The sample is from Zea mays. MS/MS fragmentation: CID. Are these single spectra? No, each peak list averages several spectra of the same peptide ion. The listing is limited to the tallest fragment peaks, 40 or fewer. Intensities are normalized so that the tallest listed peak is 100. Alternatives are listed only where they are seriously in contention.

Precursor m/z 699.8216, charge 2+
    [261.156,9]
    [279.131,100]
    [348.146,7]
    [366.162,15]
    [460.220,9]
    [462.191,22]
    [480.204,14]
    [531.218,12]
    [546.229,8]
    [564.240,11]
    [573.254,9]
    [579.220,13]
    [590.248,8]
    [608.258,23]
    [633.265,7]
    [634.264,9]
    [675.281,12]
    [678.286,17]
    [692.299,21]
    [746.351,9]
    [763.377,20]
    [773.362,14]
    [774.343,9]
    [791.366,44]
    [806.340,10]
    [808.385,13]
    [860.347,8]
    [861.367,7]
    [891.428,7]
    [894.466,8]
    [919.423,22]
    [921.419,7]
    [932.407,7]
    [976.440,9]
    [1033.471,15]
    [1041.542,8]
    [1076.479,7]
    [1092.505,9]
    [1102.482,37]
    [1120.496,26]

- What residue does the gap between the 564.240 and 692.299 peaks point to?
  A residue mass of 128.059, that of glutamine (Q), matches the observed gap of 128.059.

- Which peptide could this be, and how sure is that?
  LFGMDQVQGGSPY [99%]

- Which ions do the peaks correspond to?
  b2 261.156, y2 279.131, y3-H2O 348.146, y3 366.162, y5-H2O 462.191, y5 480.204, b5-H2O 546.229, b5 564.240, y6-H2O 590.248, y6 608.258, b6-NH3 675.281, b6 692.299, a7 763.377, b7-H2O 773.362, b7-NH3 774.343, b7 791.366, a8 891.428, b8 919.423, y9-H2O 932.407, b9 976.440, b10 1033.471, a11 1092.505, b11-H2O 1102.482, b11 1120.496